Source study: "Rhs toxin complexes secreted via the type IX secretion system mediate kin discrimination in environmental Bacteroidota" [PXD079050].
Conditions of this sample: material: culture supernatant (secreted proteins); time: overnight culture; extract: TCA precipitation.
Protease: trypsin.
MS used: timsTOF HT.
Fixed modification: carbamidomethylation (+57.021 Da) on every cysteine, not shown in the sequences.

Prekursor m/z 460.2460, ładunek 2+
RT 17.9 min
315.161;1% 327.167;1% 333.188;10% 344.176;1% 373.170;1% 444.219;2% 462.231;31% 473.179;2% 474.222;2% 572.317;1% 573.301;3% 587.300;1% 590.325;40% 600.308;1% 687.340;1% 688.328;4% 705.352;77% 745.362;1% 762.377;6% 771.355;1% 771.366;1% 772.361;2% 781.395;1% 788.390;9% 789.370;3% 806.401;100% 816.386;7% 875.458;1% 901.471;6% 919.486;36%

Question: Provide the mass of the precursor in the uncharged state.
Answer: 918.477 Da, i.e. (m/z − 1.00728) × 2.

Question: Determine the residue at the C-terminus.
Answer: Arginine (R)

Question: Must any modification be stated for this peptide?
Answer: No reportable modification.

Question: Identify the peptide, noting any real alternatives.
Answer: ITDKETGR
Estimated probability: 0.99
Other contenders: none close

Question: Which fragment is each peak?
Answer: {"333.188": "y3", "344.176": "y6-H2O++", "373.170": "int(DKE)", "444.219": "y4-H2O", "462.231": "y4", "474.222": "int(TDKE)", "572.317": "y5-H2O", "573.301": "y5-NH3", "587.300": "b5", "590.325": "y5", "687.340": "y6-H2O", "688.328": "y6-NH3", "705.352": "y6", "788.390": "y7-H2O", "789.370": "y7-NH3", "806.401": "y7", "919.486": "precursor"}

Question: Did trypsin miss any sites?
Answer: Number missed: 1, directly after K4.

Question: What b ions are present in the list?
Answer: b5.

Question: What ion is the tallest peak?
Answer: The ion y7 gives the peak at m/z 806.401; it corresponds to the last 7 residues (TDKETGR), charge 1+.